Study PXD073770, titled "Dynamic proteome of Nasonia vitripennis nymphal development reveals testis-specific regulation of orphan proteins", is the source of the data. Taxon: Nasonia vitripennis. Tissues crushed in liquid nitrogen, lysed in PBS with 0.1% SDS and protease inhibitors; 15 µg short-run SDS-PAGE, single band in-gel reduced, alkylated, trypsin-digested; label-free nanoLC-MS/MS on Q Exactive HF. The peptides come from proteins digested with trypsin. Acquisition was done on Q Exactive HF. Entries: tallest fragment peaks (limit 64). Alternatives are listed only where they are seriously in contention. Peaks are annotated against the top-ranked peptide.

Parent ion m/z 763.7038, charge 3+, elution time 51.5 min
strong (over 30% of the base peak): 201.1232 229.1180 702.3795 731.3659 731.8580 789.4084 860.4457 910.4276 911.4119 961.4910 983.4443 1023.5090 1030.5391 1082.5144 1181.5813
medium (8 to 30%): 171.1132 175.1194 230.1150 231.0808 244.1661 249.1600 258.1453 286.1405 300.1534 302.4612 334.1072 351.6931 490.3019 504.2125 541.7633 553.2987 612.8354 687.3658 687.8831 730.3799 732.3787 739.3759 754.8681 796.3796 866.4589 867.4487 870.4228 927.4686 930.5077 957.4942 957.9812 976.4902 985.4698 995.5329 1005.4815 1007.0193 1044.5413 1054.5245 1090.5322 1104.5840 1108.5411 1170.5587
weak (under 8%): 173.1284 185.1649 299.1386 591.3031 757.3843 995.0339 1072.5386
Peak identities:
175.12: y1
185.16: a2
351.69: y6^2+
490.30: y4
541.76: b9^2+
591.30: b10^2+
702.38: y6
739.38: b6
789.41: y7
860.45: y8
961.49: y9
983.44: b8
1054.52: a9
1082.51: b9
1090.53: y10-H2O
1108.54: y10
1181.58: b10
Interpretation: VIYHPEEDVVM[+15.9949]TASPDTTIR (99%)
Modifications: oxidation on M11
Precursor error: -4.3 ppm
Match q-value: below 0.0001
Neutral mass: 2288.090 Da